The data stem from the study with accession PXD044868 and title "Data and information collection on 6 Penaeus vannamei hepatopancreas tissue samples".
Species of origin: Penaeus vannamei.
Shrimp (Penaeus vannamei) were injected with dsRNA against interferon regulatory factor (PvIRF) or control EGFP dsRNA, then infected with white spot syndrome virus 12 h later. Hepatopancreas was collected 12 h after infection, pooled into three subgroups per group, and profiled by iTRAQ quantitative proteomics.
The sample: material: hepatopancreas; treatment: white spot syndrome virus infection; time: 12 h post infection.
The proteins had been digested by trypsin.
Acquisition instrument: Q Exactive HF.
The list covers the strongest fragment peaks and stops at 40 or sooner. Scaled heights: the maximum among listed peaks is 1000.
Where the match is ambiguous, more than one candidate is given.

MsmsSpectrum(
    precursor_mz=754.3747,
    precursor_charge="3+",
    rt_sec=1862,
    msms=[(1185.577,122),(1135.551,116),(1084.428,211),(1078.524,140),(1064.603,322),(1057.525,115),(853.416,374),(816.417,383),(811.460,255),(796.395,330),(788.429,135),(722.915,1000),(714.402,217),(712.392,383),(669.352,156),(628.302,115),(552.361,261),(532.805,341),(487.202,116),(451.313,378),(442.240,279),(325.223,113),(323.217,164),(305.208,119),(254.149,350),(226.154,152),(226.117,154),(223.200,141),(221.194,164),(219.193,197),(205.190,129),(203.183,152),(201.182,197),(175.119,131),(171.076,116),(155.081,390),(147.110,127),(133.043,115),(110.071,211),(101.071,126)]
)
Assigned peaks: 451.313: y1 +K(itraq8) | 552.361: y2 +T | 712.392: y3 +C(cam) | 811.460: y4 +V | 1064.603: y7 +PGV | 532.805: y7^2+ | 1084.428: b9 | 254.149: int PGV | 101.071: Q immonium | 110.071: H immonium | 133.043: C(cam) immonium
Proposed peptides:
- VQHDMC(cam)QGQLPGVVC(cam)TK(itraq8) 90%
Modified residues: carbamidomethylation on C6, carbamidomethylation on C15 and an iTRAQ 8-plex tag on K17
Chemical formula: C87[13C]7H157N28[15N]O29S3
Bond coverage: 6 of 16
Protein: Putative fibrillin-2-like (C7M84_002386, A0A3R7PW33)
Protein's organism: Penaeus vannamei
Order not shown by the fragments: V1-Q9, P11-V13